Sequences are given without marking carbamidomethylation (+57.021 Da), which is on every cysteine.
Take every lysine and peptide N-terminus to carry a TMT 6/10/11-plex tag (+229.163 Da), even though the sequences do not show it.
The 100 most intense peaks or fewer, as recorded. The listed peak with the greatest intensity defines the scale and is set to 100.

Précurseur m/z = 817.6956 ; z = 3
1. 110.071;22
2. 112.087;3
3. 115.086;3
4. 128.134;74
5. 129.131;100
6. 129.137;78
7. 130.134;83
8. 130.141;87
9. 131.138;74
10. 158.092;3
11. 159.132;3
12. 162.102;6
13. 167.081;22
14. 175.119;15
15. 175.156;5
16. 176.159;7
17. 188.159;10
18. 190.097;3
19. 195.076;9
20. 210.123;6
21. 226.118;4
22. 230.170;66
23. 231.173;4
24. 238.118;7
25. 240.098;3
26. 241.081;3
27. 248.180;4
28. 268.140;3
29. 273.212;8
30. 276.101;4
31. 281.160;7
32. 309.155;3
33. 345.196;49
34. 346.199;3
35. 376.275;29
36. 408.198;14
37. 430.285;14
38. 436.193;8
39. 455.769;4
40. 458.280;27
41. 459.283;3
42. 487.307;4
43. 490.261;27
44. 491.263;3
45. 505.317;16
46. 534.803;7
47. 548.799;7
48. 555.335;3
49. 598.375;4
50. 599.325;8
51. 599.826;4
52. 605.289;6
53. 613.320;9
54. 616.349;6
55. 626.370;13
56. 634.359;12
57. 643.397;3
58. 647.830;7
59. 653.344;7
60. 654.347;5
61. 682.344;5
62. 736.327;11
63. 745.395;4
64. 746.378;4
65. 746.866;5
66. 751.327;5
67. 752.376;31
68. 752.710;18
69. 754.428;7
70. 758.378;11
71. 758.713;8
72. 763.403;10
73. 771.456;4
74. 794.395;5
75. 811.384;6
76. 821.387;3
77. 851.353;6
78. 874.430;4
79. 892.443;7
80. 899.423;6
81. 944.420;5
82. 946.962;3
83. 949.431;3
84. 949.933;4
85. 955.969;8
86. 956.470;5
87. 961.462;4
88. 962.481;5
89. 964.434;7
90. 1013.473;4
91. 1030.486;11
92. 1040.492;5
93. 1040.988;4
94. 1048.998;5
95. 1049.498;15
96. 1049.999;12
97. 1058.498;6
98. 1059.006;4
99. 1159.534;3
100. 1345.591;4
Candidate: DLPAQRGEES(ph)S(ph)EEEEK
Estimated confidence: very high
Mods: phosphorylation on S10 and phosphorylation on S11; Error: -0.3 ppm; Matched intensity: 63%; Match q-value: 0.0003; Taxon: Homo sapiens; Neutral mass: 2450.065 Da
Ions assigned: 376.28 y1 | 505.32 y2 | 634.36 y3 | 763.40 y4 | 892.44 y5 | 345.20 b1 | 458.28 b2 | 555.34 b3 | 626.37 b4 | 754.43 b5 | 455.77 b6²⁺ | 548.80 b8²⁺ | 613.32 b9²⁺ | 487.31 y2-H2O | 616.35 y3-H2O | 745.40 y4-H2O | 746.38 y4-NH3 | 874.43 y5-H2O | 961.46 y6-H3PO4 | 647.83 b10-H3PO4²⁺ | 430.29 a2 | 598.38 a4 | 112.09 imm. R-NH3 | 230.17 whole tag | 128.13 tag reporter | 129.13 tag reporter | 129.14 tag reporter | 130.13 tag reporter | 130.14 tag reporter | 131.14 tag reporter | 231.17 whole tag+i | 346.20 b1+i | 459.28 b2+i

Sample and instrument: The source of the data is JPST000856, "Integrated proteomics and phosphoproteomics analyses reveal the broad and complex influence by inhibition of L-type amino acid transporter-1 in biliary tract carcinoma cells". Species sampled: Homo sapiens. Conditions of this sample: strain: KKU-100; material: biliary tract cancer cells; extract: IMAC phosphopeptide enrichment. Digestion protease: trypsin. Data were collected on Q Exactive.